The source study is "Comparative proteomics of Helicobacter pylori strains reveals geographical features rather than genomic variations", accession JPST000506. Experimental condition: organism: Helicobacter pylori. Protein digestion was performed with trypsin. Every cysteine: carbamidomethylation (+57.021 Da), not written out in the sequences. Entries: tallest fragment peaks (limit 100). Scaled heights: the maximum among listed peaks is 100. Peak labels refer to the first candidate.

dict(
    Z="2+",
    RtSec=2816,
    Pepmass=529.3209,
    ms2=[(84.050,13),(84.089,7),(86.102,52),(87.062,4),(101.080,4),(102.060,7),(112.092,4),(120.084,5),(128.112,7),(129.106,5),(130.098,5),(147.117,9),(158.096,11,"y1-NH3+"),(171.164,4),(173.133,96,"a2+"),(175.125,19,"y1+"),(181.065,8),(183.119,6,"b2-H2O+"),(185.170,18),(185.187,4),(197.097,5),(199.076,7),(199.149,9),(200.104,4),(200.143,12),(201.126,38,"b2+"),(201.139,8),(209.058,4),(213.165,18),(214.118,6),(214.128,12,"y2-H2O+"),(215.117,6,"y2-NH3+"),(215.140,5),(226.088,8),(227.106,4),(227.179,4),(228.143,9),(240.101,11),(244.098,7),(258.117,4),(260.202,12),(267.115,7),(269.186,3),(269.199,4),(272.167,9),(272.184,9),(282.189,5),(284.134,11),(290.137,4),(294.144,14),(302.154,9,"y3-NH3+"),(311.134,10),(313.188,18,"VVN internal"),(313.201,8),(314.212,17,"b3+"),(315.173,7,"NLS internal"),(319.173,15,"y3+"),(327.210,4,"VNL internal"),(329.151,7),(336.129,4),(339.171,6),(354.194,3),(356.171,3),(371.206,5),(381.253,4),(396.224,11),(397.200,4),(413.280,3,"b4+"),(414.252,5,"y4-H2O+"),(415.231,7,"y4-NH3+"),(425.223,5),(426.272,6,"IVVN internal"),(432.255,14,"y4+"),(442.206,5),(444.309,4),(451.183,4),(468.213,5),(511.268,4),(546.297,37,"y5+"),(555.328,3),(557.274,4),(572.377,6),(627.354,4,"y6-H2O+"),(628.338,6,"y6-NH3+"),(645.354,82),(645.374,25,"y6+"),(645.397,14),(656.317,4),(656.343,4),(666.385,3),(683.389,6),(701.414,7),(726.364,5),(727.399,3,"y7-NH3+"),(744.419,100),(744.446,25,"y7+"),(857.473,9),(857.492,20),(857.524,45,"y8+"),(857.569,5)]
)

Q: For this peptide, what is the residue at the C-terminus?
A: R, that is, arginine.

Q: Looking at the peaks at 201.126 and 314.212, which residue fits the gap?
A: It works out to 113.086, which fits leucine or isoleucine (L/I) (residue mass 113.084).

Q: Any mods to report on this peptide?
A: Nope.

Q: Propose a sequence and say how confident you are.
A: SIIVVNLSGR [almost certain]

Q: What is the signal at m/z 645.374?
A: m/z 645.374 corresponds to y6+, i.e. the last 6 residues (VNLSGR), charge 1+.

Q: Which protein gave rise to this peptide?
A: Tryptophan synthase beta chain (trpB, P56142, Helicobacter pylori), residues 367 to 376.

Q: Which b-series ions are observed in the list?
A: b2, b3 and b4.